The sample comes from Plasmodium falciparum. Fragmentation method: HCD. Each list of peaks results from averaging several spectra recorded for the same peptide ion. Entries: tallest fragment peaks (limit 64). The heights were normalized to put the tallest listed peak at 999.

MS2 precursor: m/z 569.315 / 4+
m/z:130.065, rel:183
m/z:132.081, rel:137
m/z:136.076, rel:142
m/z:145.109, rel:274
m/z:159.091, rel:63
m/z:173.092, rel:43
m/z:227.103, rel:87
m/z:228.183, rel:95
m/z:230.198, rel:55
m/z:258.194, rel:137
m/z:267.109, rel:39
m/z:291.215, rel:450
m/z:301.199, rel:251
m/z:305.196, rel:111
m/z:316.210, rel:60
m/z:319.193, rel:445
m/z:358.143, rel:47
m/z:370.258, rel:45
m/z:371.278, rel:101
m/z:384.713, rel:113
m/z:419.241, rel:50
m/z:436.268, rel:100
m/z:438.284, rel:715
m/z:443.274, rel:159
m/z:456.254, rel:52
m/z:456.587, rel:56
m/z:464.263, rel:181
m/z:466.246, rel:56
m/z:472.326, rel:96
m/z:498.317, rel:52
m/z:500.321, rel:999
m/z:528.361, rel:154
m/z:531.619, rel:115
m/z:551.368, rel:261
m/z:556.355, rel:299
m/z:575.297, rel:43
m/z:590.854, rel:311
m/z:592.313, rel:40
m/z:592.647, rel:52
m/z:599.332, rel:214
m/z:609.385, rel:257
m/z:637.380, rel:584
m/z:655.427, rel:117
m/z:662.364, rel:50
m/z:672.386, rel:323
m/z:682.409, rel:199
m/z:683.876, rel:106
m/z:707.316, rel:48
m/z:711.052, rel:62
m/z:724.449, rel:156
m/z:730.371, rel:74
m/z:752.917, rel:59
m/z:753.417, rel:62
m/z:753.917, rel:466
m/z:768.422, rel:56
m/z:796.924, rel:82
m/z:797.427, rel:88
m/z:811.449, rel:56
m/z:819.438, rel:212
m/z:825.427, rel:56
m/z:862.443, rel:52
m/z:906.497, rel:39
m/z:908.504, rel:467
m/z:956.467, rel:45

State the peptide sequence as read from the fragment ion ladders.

Precursor: m/z 569.315; charge: 4+; neutral mass: 2273.231 Da.

y series, C-terminal residue first, counted from water plus a proton (19.018):
y1 291.215: +272.197 = K(+144.10)
y2 438.284: +147.069 = F
y3 551.368: +113.084 = L/I
y4 682.409: +131.041 = M
y5 811.449: +129.040 = E
y6 908.504: +97.055 = P
Gap from the last y ion to MH+: 1365.73 = a gap, left open

b ladder, read from the N-terminal end, beginning with a proton (1.007):
b1 258.194: +257.187 = L/I with the terminal +144.10
b2 371.278: +113.084 = L/I
b3 500.321: +129.043 = E
b4 637.380: +137.059 = H
b5 768.422: +131.042 = M

Between the cleavages of b 768.422 and y 908.504, by the precursor mass: 598.32 = a gap, left open

These singly charged ions give only part of the sequence: [+144.1021]-LLEHM<598.32>PEMLFK[+144.1021]. Read L as L or I.

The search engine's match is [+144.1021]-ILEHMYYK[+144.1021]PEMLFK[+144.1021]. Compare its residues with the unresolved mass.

598.32 Da is YYK[+144.1021], whose residues add up to 598.324.
Whole peptide: calculated 2273.232 Da, measured 2273.231.

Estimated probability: 99%
Peak annotations:
136.076 → imm(Y)
145.109 → intact tag
227.103 → internal-PE
230.198 → a1
258.194 → b1
267.109 → internal-EH
291.215 → y1
319.193 → b4 2+
358.143 → internal-PEM
370.258 → internal-K[+144.1021]P
371.278 → b2
384.713 → b5 2+
436.268 → internal-YK[+144.1021]
438.284 → y2
456.254 → b8 3+
456.587 → b8 3+ M+1
466.246 → b6 2+
472.326 → a3
500.321 → b3
531.619 → b10 3+
551.368 → y3
575.297 → b11 3+
590.854 → y7 2+
592.313 → y11 3+
592.647 → y11 3+ M+1
599.332 → internal-YYK[+144.1021]
609.385 → a4
637.380 → b4
662.364 → internal-YK[+144.1021]PE
672.386 → y8 2+
682.409 → y4
683.876 → b8 2+
730.371 → internal-MYYK[+144.1021]
753.917 → y9 2+
768.422 → b5
796.924 → b10 2+
797.427 → b10 2+ M+1
811.449 → y5
819.438 → y10 2+
862.443 → b11 2+
908.504 → y6